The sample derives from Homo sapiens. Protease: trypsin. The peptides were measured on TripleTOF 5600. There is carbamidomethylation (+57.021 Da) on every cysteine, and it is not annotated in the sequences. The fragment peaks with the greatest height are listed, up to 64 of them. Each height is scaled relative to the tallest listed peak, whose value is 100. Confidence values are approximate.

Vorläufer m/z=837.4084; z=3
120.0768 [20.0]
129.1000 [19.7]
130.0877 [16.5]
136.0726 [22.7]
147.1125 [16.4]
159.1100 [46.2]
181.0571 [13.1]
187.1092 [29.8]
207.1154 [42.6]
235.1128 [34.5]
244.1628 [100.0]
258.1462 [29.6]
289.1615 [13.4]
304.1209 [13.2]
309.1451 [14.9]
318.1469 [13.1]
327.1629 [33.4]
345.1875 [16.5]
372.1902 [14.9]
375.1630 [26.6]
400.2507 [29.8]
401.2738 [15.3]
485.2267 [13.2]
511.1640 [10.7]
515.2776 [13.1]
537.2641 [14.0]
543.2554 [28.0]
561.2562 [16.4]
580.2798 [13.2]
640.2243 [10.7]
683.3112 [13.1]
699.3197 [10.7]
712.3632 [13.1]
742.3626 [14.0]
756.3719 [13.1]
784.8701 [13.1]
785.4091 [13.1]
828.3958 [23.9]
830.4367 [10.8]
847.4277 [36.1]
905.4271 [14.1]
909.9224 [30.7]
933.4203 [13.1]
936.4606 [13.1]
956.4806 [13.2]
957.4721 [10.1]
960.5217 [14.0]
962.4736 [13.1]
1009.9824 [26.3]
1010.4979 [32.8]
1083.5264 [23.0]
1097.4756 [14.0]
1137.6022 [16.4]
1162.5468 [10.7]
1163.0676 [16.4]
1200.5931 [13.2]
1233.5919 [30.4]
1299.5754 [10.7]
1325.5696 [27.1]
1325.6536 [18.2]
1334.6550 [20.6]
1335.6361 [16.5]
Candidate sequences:
- SVASFSIYSPHTGIQEYQDGVPK	0.99
Molecular formula: C113H168N28O37; Monoisotopic mass: 2509.2125 Da; Bonds covered: 13 of 22; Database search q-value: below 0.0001; Protein: Carboxypeptidase Q (CPQ, Q9Y646); Position in protein: 206-228; Taxon: Homo sapiens; Precursor neutral mass: 2509.203 Da; Order not fixed by the main ion series: S1-V2, S6-I7, P10-T12, I14-Q18, G20-V21
Ions assigned:
- 147.1125: y1
- 244.1628: y2
- 400.2507: y4
- 515.2776: y5
- 1233.5919: y11
- 784.8701: y14++
- 828.3958: y15++
- 909.9224: y16++
- 1009.9824: y18++
- 1083.5264: y19++
- 1162.5468: y21++
- 187.1092: b2
- 258.1462: b3
- 1334.6550: b13
- 129.1000: y1-H2O
- 130.0877: y1-NH3
- 580.2798: y10-NH3++
- 957.4721: y17-H2O++
- 327.1629: b4-H2O
- 561.2562: b6-H2O
- 159.1100: a2
- 120.0768: F immonium
- 136.0726: Y immonium